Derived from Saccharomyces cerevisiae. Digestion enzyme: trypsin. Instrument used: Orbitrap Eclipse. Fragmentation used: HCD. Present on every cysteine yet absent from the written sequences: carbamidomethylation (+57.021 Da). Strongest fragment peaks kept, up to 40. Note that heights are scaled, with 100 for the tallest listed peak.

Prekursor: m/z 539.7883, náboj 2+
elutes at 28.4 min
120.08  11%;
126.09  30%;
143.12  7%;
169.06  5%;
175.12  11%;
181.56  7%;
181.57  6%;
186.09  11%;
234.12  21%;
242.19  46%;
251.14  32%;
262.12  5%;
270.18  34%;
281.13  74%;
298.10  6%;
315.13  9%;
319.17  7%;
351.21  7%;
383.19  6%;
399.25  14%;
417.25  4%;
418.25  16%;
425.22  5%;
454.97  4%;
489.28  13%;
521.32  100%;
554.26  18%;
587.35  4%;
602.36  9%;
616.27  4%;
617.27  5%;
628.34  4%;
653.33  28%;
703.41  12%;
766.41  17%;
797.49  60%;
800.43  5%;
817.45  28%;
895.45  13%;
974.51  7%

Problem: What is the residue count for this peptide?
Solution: The peptide is 9 residues long.

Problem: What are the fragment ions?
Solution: y1+ (175.12); y3+ (319.17); y4+ (489.28); y5+ (602.36); y6+ (703.41); y7+ (817.45); b2+ (262.12); y7-NH3+ (800.43); a2+ (234.12); imm(F) (120.08); imm(K(ac)-NH3) (126.09); imm(K(ac)) (143.12)

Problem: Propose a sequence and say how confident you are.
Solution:
1. NFNTIK[Acetyl]GSR	99%

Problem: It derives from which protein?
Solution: Outer spore wall protein RRT8 (RRT8, Q08219), residues 218 to 226.

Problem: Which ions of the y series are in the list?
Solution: y1, y3, y4, y5, y6 and y7.